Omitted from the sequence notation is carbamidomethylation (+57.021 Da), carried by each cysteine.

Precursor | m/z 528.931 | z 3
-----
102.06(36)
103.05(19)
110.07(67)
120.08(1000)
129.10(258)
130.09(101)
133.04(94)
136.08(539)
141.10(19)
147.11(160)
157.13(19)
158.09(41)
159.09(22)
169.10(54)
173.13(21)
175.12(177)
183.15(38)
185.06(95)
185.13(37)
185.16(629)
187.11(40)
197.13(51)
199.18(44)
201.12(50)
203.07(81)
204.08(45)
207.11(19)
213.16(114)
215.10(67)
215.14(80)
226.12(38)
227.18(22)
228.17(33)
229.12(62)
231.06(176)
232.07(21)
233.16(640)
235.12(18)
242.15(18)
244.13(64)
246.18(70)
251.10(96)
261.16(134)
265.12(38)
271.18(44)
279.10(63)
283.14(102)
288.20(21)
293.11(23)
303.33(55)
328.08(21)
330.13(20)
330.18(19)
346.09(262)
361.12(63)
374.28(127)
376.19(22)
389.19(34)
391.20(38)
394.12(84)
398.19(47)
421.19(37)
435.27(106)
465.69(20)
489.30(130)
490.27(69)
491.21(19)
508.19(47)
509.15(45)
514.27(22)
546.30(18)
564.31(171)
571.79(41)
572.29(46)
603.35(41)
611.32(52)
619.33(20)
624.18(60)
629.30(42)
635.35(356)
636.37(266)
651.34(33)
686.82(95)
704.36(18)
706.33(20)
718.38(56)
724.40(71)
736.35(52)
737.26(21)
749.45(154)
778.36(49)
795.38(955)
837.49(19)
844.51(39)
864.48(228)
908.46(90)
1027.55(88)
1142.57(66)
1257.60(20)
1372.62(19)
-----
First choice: LVDDDYDLFDKVK [0.99]
Modifications: none
Calculated mass: 1583.7719 Da
Precursor neutral mass: 1583.771 Da
Order not fixed by the main ion series: none
Marked peaks:
y1 147.11
y2 246.18
y3 374.28
y4 489.30
y5 636.37
y6 749.45
y7 864.48
y8 1027.55
y8^2+ 514.27
y9 1142.57
y9^2+ 571.79
y10 1257.60
y10^2+ 629.30
y11 1372.62
y11^2+ 686.82
y12^2+ 736.35
b2 213.16
y1-H2O 129.10
y1-NH3 130.09
y2-H2O 228.17
a2 185.16
int(VDD) 330.13
int(DDD) 346.09
int(DLF) 376.19
int(FDK) 391.20
int(DDY) 394.12
int(DLFD) 491.21
int(DDDY) 509.15
imm(F) 120.08
imm(Y) 136.08
y9^2+ M+1 572.29

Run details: The sample: organism: microbial mat metagenome (Epsilon- and Gammaproteobacteria); material: filamentous microbial biofilm; setting: shallow-water marine gas vent, about 3 m depth; extract: total protein, Laemmli buffer and urea, in-gel trypsin digest; method: label-free nanoLC-MS/MS, C18, Q Exactive HF, data-dependent acquisition. Enzyme: trypsin.